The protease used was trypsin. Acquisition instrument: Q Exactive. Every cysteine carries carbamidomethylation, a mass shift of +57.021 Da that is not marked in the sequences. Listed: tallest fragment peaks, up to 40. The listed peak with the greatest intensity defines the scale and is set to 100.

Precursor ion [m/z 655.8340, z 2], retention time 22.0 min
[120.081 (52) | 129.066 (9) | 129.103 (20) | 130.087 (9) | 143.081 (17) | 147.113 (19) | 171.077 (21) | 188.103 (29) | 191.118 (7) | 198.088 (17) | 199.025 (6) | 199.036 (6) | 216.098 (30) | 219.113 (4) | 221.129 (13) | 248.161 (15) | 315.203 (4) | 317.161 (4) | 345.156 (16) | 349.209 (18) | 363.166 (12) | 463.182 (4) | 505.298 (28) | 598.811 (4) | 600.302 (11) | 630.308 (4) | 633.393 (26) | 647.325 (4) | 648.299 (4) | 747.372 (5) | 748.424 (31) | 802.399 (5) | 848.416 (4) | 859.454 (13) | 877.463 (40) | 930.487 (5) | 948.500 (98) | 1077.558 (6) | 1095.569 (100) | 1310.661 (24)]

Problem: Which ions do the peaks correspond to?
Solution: 1095.57 y10, 948.50 y9, 120.08 immonium F, 877.46 y8, 748.42 y7, 216.10 b2, 188.10 a2, 505.30 y5, 633.39 y6, 1310.66 precursor, 129.10 y1-H2O, 147.11 y1, 349.21 y3, 198.09 b2-H2O, 345.16 b3-H2O, 248.16 y2, 859.45 y8-H2O, 363.17 b3, 130.09 y1-NH3, 191.12 internal FA-CO, 1077.56 y10-H2O, 930.49 y9-H2O, 219.11 internal FA, 598.81 y11^2, 647.33 precursor-NH3^2, 463.18 internal FAED

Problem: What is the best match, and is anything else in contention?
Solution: NTFAEDKGVTTK (prob. 99%)

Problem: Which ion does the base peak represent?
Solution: Assignment for m/z 1095.569: y10, i.e. the last 10 residues (FAEDKGVTTK), charge 1+.